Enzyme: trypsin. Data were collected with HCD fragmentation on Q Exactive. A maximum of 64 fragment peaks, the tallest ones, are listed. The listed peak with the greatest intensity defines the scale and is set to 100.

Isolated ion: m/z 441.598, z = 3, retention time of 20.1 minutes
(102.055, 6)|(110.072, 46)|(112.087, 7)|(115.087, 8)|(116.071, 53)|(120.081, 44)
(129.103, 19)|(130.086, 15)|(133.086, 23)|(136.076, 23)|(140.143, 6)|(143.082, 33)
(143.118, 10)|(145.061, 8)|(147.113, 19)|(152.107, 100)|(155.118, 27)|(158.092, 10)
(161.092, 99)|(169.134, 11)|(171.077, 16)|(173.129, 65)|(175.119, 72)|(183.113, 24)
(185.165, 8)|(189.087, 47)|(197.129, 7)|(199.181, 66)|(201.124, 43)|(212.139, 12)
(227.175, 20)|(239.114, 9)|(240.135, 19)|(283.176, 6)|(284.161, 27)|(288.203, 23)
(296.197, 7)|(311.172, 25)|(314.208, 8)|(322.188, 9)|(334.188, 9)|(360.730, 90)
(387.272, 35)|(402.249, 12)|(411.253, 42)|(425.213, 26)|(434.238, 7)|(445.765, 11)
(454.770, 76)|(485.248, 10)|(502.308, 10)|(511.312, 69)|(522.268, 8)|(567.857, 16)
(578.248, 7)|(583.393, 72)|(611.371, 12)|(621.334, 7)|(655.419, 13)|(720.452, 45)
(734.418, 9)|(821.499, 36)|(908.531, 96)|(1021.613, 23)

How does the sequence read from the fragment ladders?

With a charge of 3+, the precursor at m/z 441.598 amounts to 1321.772 Da as a neutral molecule.

With water plus a proton (19.018) as the starting point, the y ladder from the C-terminus reads:
y1 175.119: +156.101 = R
y2 288.203: +113.084 = L/I
y3 387.272: +99.069 = V
y? 583.393: +196.121 = possibly P + V (order not shown)
y? 720.452: +137.059 = H
y? 821.499: +101.047 = T
y? 908.531: +87.032 = S
y? 1021.613: +113.082 = L/I
From the end of the y ladder to the whole peptide (MH+): 301.17 = unidentified residues

That gives <301.17>LSTH<196.121>VLR; these steps do not settle the rest. Leu and Ile weigh the same, so both are written L.

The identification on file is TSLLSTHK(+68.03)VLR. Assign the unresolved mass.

- TSL: calculated 301.164, observed 301.17
- K(+68.03): calculated 196.121, observed 196.121
Whole peptide: calculated 1321.772 Da, measured 1321.772.

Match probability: 99%
Assigned peaks:
* 175.119 = y_1+
* 288.203 = y_2+
* 387.272 = y_3+
* 583.393 = y_4+
* 720.452 = y_5+
* 360.730 = y_5++
* 821.499 = y_6+
* 411.253 = y_6++
* 908.531 = y_7+
* 454.770 = y_7++
* 1021.613 = y_8+
* 511.312 = y_8++
* 567.857 = y_9++
* 611.371 = y_10++
* 189.087 = b_2+
* 158.092 = y_1-NH3+
* 402.249 = y_6-H2O++
* 445.765 = y_7-H2O++
* 502.308 = y_8-H2O++
* 171.077 = b_2-H2O+
* 284.161 = b_3-H2O+
* 161.092 = a_2+
* 173.129 = int(SL-CO)
* 183.113 = int(SL-H2O)
* 199.181 = int(LL-CO)
* 201.124 = int(SL)
* 227.175 = int(LL)
* 239.114 = int(TH)
* 296.197 = int(K(+68.03)V)
* 314.208 = int(SLL)
* 334.188 = int(HK(+68.03))
* 522.268 = int(STHK(+68.03))
* 110.072 = immonium H
* 112.087 = immonium R-NH3